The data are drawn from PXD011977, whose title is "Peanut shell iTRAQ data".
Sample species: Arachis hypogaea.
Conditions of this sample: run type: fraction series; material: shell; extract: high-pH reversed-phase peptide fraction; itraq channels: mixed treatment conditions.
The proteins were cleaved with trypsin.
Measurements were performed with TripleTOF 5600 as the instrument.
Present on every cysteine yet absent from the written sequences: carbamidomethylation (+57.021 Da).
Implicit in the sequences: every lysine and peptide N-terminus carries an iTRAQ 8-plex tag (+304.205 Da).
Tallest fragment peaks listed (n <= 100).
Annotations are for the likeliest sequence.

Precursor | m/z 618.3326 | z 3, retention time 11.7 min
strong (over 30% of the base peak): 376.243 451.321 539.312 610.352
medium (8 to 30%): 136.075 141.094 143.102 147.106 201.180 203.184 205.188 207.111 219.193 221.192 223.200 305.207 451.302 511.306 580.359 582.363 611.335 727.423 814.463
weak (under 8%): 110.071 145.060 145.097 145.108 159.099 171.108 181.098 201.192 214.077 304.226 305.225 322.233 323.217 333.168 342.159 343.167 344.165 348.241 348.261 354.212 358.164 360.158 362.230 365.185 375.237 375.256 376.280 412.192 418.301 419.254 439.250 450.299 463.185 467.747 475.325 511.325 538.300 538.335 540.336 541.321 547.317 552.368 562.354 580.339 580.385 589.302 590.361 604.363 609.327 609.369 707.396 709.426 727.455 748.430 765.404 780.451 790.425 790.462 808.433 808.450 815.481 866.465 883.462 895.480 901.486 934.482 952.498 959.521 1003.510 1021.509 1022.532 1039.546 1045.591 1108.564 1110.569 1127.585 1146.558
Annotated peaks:
451.321 y(1) +K
580.359 y(2) +E
727.423 y(3) +F
814.463 y(4) +S
901.486 y(5) +S
376.243 b(1) +A
539.312 b(2) +Y
610.352 b(3) +A
707.396 b(4) +P
808.450 b(5) +T
895.480 b(6) +S
952.498 b(7) +G
1039.546 b(8) +S
562.354 y(2)-H2O
709.426 y(3)-H2O
790.425 b(5)-H2O
934.482 b(7)-H2O
1021.509 b(8)-H2O
1108.564 b(9)-H2O
348.261 a(1)
511.325 a(2)
582.363 a(3)
780.451 a(5)
145.060 internal-SG
136.075 immonium Y
Proposed sequence: AYAPTSGSSFEK
Confidence: 99%
Alternative assignments: none
Modified residues: only the fixed ones
Chemical formula: C69[13C]14H129N19[15N]2O26
Monoisotopic mass: 1851.9828 Da
Mass error: -3.7 ppm
Matched intensity: 51%
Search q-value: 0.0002
Protein match: Apyrase (Ahy_A06g029303, A0A445CT43)
Residues: 236-247
Organism: Arachis hypogaea
Measured neutral mass: 1851.976 Da